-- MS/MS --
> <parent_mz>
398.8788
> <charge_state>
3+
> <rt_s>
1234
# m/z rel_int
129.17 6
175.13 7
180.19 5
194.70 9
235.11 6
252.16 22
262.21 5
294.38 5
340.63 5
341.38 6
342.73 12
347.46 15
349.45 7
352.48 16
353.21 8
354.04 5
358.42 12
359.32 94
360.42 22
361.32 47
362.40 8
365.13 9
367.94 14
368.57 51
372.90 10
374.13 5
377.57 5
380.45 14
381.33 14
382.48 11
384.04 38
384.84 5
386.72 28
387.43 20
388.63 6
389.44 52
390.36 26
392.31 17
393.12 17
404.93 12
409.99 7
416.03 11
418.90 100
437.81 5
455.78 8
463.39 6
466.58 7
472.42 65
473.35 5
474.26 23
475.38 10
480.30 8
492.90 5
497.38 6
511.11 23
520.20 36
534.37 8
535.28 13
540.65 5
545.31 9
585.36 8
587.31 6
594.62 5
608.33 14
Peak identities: 175.13 [y1], 262.21 [y2], 359.32 [y3], 474.26 [y4], 587.31 [y5], 294.38 [y5²⁺], 358.42 [y6²⁺], 416.03 [y7²⁺], 472.42 [y8²⁺], 252.16 [b2], 365.13 [b3], 480.30 [b4], 608.33 [b5], 361.32 [b6²⁺], 418.90 [b7²⁺], 511.11 [b9²⁺], 360.42 [y3 13C], 475.38 [y4 13C]
Suggested sequence: (+57.02)-GHLDKIDPSR
P(correct): 0.70
Next best: GH(+57.02)LDKIDPSR (0.15)
Same sequence; the site is what is uncertain.

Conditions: The biological source of the sample is Magallana gigas. The sample: material: gill mitochondria; extract: phosphoprotein-enriched mitochondrial proteins. The protease here was trypsin. Precursor fragmentation: CID. Fragment m/z values are accurate only to about 0.5.